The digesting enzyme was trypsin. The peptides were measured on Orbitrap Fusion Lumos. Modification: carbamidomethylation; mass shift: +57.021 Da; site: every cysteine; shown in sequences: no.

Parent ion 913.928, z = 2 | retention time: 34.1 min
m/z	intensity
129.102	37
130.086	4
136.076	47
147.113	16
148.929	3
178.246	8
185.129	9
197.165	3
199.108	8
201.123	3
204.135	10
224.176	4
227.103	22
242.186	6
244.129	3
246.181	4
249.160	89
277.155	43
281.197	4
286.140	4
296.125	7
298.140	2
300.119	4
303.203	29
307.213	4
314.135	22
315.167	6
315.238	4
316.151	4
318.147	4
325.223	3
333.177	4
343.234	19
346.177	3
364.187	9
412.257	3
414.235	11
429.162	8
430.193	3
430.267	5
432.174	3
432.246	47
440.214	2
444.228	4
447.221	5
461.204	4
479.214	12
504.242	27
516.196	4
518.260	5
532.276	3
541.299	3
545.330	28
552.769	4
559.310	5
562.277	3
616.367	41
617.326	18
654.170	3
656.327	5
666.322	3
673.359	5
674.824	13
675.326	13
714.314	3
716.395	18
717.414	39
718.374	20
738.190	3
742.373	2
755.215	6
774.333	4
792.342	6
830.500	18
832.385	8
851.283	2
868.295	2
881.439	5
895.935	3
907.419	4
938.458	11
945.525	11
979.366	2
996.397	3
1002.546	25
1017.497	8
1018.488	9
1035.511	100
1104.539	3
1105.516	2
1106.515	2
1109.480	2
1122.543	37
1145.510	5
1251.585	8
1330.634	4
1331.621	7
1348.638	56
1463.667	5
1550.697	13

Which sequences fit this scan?
YLSDPESPGYTLGNEGK (confidence 99%)

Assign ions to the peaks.
129.102 = y1-18, 130.086 = y1-17, 136.076 = imm Y, 147.113 = y1, 199.108 = internal PE-28, 201.123 = internal LS, 204.135 = y2, 227.103 = internal PE, 249.160 = a2, 277.155 = b2, 296.125 = internal PES-18, 300.119 = internal SDP, 314.135 = internal PES, 315.167 = y3-18, 316.151 = y3-17, 318.147 = internal PGY, 333.177 = y3, 346.177 = b3-18, 364.187 = b3, 429.162 = internal SDPE, 430.193 = y4-17, 447.221 = y4, 461.204 = b4-18, 479.214 = b4, 504.242 = y5, 518.260 = y10^2, 532.276 = internal PGYTL, 552.769 = y11-18^2, 617.326 = y6, 674.824 = y13^2, 675.326 = y13^2 iso1, 718.374 = y7, 774.333 = b7-18, 792.342 = b7, 881.439 = y8, 938.458 = y9, 1017.497 = y10-18, 1018.488 = y10-17, 1035.511 = y10, 1104.539 = y11-18, 1105.516 = y11-17, 1106.515 = y11-17 iso1, 1109.480 = b10, 1122.543 = y11, 1251.585 = y12, 1330.634 = y13-18, 1331.621 = y13-17, 1348.638 = y13, 1463.667 = y14, 1550.697 = y15

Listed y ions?
y1, y2, y3, y4, y5, y6, y7, y8, y9, y10, y11, y12, y13, y14 and y15.

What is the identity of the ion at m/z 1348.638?
The peak at m/z 1348.638 belongs to y13, i.e. the last 13 residues (PESPGYTLGNEGK), charge 1+.